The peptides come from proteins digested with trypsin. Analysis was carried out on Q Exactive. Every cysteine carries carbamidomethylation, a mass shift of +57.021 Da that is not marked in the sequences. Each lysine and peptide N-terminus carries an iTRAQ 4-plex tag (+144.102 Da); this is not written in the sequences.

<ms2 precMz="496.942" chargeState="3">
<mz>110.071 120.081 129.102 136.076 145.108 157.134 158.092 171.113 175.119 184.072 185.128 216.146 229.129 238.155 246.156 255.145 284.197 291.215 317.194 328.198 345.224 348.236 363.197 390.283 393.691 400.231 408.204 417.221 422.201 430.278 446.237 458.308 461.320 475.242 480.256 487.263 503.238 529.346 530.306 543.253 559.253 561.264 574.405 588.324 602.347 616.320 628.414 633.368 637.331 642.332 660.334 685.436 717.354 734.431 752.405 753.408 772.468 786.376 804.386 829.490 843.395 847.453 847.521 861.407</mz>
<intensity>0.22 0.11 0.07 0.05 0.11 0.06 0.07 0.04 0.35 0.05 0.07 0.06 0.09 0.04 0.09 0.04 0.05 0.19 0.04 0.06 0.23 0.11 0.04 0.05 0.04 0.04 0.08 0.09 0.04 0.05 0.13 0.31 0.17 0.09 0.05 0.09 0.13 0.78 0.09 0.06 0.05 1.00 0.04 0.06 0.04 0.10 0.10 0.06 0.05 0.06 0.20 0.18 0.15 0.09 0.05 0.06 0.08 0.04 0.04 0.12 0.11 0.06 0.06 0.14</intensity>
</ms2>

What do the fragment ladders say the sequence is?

The precursor at m/z 496.942 with charge 3+ has a neutral mass of 1487.804 Da.

The y series goes from the C-terminus, and its starting value is water plus a proton (19.018):
y1 175.119: +156.101 = R
y2 246.156: +71.037 = A
y3 345.224: +99.068 = V
y4 458.308: +113.084 = L/I
y5 529.346: +71.038 = A
y6 628.414: +99.068 = V
y7 685.436: +57.022 = G
y8 772.468: +87.032 = S
y9 829.490: +57.022 = G
What is left from the last y ion to MH+: 659.32 = an open gap

Reading the b ions from the N-terminus, with a proton (1.007) as the start:
b1 216.146: +215.139 = A with the terminal +144.10
b2 317.194: +101.048 = T
b3 446.237: +129.043 = E
b4 561.264: +115.027 = D
b5 660.334: +99.070 = V
b6 717.354: +57.020 = G
b7 804.386: +87.032 = S
b8 861.407: +57.021 = G

Sequence matched: ATEDVGSGVALVAR (theoretical mass 1487.807 Da). Telling L from I takes more than these masses.

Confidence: confident
Interpreted peaks: b4 at 561.264, y5 at 529.346, y1 at 175.119, y4 at 458.308, y3 at 345.224, b5 at 660.334, y7 at 685.436, b6 at 717.354, b8 at 861.407, b3 at 446.237, y9 at 829.490, b8-18 at 843.395, cleaved tag at 145.108, y6 at 628.414, y2 at 246.156, y2-17 at 229.129, y8 at 772.468, y1-17 at 158.092, internal AL at 185.128, internal AL-28 at 157.134, y3-17 at 328.198, b1 at 216.146, b4-18 at 543.253, internal VAL at 284.197, b2 at 317.194, b7-18 at 786.376, b7 at 804.386, internal VA at 171.113